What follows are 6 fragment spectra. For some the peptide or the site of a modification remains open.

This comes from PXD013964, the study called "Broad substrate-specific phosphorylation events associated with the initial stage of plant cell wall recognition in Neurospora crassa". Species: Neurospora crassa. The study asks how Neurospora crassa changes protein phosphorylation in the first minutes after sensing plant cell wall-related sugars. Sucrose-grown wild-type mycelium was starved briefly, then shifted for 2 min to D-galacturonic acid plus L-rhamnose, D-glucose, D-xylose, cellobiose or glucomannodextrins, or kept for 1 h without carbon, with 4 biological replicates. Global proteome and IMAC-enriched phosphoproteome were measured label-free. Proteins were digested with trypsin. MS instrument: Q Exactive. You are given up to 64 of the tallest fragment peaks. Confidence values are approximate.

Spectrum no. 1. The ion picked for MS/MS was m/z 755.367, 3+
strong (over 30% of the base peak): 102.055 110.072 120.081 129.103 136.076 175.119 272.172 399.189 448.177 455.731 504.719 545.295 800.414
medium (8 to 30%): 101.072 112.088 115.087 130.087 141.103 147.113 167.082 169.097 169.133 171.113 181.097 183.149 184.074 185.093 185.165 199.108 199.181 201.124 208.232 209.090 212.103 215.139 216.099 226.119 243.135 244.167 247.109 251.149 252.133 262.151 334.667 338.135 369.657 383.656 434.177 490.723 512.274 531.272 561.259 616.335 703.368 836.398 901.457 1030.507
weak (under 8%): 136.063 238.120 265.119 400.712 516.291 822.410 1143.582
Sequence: RYS[Phospho]AAHELLIETPSAPTAEK - 0.99
What each peak is: 102.055 (imm(E)); 110.072 (imm(H)); 112.088 (imm(R-NH3)); 129.103 (y1-H2O); 130.087 (y1-NH3); 136.076 (imm(Y)); 141.103 (int(AP-CO)); 147.113 (y1); 167.082 (int(PS-H2O)); 169.097 (int(AP)); 171.113 (int(TP-CO)); 181.097 (int(TP-H2O)); 185.093 (int(PS)); 199.108 (int(TP)); 215.139 (int(EL-CO)); 243.135 (int(EL)); 334.667 (b6-H3PO4++); 383.656 (b6++); 399.189 (b7-H3PO4++); 400.712 (y8++); 448.177 (b7++); 455.731 (b8-H3PO4++); 504.719 (b8++); 512.274 (b9-H3PO4++); 531.272 (b5-H3PO4); 545.295 (y5); 561.259 (b9++); 616.335 (y6); 703.368 (y7); 800.414 (y8); 901.457 (y9); 1030.507 (y10); 1143.582 (y11)

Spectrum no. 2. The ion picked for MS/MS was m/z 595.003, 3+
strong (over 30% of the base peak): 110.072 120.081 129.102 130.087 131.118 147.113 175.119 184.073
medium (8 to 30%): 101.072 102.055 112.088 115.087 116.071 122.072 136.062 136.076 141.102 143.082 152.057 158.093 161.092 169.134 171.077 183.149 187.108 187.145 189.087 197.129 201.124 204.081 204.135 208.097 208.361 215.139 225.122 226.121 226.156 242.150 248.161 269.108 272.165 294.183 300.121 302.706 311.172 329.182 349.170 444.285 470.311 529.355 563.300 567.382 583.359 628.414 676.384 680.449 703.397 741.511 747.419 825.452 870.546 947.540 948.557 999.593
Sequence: EGIKPAASALAATSAPVTK - 0.90
What each peak is: 102.055 (a1); 116.071 (y2-NH3++); 129.102 (y1-H2O); 130.087 (y1-NH3); 147.113 (y1); 248.161 (y2); 272.165 (a3); 444.285 (y4); 703.397 (y7); 825.452 (b9)

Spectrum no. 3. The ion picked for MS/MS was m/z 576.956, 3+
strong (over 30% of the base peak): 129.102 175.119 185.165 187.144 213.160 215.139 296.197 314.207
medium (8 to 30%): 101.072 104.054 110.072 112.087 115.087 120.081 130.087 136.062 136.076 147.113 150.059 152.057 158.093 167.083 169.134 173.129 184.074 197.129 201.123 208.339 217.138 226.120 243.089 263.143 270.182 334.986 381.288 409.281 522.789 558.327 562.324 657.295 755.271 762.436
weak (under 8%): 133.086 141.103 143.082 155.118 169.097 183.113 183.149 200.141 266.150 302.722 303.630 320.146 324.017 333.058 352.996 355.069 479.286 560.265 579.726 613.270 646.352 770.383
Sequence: RSTS[Phospho]QDLVTVSTNLK - 0.40 / RS[Phospho]TSQDLVTVSTNLK - 0.30 / RST[Phospho]SQDLVTVSTNLK - 0.20
What each peak is, assuming the first: 101.072 (imm(Q)); 112.087 (imm(R-NH3)); 129.102 (y1-H2O); 130.087 (y1-NH3); 147.113 (y1); 479.286 (y9-NH3++); 562.324 (y5); 657.295 (b6-H3PO4); 755.271 (b6); 762.436 (y7); 770.383 (b7-H3PO4)

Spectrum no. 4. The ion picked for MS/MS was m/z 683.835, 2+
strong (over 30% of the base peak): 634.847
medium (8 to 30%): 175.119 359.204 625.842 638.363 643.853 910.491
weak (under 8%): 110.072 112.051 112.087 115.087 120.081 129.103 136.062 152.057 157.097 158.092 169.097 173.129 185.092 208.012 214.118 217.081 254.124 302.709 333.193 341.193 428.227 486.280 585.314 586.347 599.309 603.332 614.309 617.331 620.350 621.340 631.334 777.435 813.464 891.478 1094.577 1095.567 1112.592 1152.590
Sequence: VGGFNRPLS[Phospho]PSR - 0.99
What each peak is: 112.087 (imm(R-NH3)); 120.081 (imm(F)); 129.103 (a2); 157.097 (b2); 158.092 (y1-NH3); 175.119 (y1); 185.092 (int(PS)); 214.118 (b3); 341.193 (y3-H2O); 359.204 (y3); 428.227 (y4-H3PO4); 585.314 (y11-H3PO4++); 603.332 (a6); 614.309 (b6-NH3); 631.334 (b6); 634.847 (precursor-H3PO4++); 638.363 (y6-H3PO4); 910.491 (b9-H3PO4); 1094.577 (b11-H3PO4); 1112.592 (y10-H3PO4)

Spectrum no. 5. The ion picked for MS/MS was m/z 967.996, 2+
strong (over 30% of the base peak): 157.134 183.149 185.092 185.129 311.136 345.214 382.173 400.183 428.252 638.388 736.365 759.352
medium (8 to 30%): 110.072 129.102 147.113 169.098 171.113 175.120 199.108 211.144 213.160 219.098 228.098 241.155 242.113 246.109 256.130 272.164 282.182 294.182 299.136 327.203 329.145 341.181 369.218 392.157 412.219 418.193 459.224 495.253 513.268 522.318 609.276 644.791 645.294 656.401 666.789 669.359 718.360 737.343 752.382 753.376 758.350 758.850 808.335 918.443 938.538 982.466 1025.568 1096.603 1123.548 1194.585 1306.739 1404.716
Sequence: AISGTTPIASSNVPLT[Phospho]PTK - 0.99
What each peak is: 129.102 (y1-H2O); 147.113 (y1); 157.134 (a2); 171.113 (int(TP-CO)); 183.149 (int(PI-CO)); 185.129 (b2); 199.108 (int(TP)); 211.144 (int(PI)); 228.098 (int(SGT-H2O)); 246.109 (int(SGT)); 272.164 (b3); 282.182 (int(PIA)); 327.203 (y3-H2O); 345.214 (y3); 392.157 (int(PLT[Phospho])); 412.219 (b5-H2O); 428.252 (y4-H3PO4); 513.268 (b6-H2O); 638.388 (y6-H3PO4); 718.360 (y6-H2O); 736.365 (y6); 938.538 (y9-H3PO4); 1025.568 (y10-H3PO4); 1096.603 (y11-H3PO4); 1123.548 (y10); 1194.585 (y11); 1306.739 (y13-H3PO4); 1404.716 (y13)

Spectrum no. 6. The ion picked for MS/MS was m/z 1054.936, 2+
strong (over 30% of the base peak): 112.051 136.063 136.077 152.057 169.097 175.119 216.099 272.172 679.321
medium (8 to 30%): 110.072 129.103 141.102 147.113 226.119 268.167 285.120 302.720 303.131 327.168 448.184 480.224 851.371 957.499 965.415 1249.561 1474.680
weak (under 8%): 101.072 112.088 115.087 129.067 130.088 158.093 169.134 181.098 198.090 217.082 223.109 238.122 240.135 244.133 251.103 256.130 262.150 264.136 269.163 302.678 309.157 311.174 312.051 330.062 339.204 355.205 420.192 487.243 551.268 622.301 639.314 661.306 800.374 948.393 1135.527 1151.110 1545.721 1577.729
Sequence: TNSYAGS[Phospho]VNGLNGDGAASMSR - 0.99
What each peak is: 101.072 (int(AG-CO)); 112.088 (imm(R-NH3)); 129.067 (int(AG)); 136.077 (imm(Y)); 158.093 (y1-NH3); 175.119 (y1); 198.090 (b2-H2O); 216.099 (b2); 223.109 (int(SY-CO)); 251.103 (int(SY)); 262.150 (y2); 285.120 (b3-H2O); 303.131 (b3); 448.184 (b4-H2O); 480.224 (y4); 551.268 (y5); 622.301 (y6); 661.306 (y7-H2O); 679.321 (y7); 851.371 (y9); 948.393 (y10-NH3); 965.415 (y10); 1135.527 (y12); 1249.561 (y13); 1474.680 (y16-H3PO4); 1545.721 (y17-H3PO4)